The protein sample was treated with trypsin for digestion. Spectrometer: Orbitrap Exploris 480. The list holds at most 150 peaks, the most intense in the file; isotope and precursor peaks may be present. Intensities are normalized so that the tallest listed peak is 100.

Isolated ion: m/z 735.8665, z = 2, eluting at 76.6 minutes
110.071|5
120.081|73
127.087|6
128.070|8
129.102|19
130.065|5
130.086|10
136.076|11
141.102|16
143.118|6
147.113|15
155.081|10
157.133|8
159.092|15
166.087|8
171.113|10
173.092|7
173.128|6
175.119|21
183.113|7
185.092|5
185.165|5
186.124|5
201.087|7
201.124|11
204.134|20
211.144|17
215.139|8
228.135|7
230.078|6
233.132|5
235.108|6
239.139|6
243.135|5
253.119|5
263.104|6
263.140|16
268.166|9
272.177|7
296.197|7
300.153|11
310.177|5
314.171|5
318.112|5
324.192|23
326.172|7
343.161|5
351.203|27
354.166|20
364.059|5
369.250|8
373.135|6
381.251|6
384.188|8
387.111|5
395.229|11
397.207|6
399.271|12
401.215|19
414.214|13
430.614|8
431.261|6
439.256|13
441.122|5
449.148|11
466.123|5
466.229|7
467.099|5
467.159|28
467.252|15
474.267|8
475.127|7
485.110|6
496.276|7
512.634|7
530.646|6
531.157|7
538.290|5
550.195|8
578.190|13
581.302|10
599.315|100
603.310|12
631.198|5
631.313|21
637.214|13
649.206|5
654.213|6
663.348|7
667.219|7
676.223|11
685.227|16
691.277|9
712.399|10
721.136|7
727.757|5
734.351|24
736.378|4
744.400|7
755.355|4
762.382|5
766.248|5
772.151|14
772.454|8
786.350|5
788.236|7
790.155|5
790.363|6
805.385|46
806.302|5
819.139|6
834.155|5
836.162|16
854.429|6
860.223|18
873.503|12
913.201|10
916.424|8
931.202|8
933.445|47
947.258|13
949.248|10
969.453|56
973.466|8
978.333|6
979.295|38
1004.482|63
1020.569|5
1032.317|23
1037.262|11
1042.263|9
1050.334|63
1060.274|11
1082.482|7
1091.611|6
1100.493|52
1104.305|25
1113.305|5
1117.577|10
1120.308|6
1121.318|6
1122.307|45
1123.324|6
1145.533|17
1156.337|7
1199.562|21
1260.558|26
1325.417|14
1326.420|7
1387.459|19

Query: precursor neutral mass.
It comes to 1469.718 Da, via (m/z − 1.00728) × 2.

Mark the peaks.
  175.119 y1 +R
  474.267 y4 +AVE
  603.310 y5 +E
  805.385 y7 +AM
  933.445 y8 +Q
  1004.482 y9 +A
  1117.577 y10 +L
  354.166 b3 +[Gln->pyro-Glu]-QEL
  467.252 b4 +L
  538.290 b5 +A
  916.424 y8-NH3
  326.172 a3
  439.256 a4

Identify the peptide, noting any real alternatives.
[Gln->pyro-Glu]-QELLAQAMEAVER - 99%
Another precursor seems to contribute: M[Oxidation]LADLAINDAAAFTELVNVAK/3 at m/z 736.05, with y1 147.113, y4 431.261, b6 631.313, b7 744.400, y7 772.454, y8 873.503, b9 973.466, y9 1020.569, y10 1091.611